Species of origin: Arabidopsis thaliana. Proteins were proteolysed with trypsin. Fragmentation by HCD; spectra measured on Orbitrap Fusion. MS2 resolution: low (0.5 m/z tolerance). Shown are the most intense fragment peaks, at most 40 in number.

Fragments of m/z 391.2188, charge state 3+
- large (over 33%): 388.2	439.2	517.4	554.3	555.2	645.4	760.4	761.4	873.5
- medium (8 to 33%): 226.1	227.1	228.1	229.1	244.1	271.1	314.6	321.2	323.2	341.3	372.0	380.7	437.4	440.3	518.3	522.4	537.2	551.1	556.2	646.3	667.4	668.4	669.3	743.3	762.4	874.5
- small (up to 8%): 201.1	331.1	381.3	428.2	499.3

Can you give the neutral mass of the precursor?
1170.635 Da, i.e. (m/z − 1.00728) × 3.

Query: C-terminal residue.
The residue is arginine (R).

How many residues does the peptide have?
Residues: 12.

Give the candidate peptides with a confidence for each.
AGGLLDKEGGVR (99%)

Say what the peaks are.
  760.4 y7+
  517.4 y5+
  388.2 y4+
  645.4 y6+
  761.4 y7+ isotope
  873.5 y8+
  323.2 y6++
  437.4 y8++
  551.1 y11++
  646.3 y6+ isotope
  518.3 y5+ isotope
  874.5 y8+ isotope
  380.7 y7++
  522.4 y10++
  271.1 a4+
  743.3 y7-NH3+
  428.2 y8-H2O++
  331.1 y3+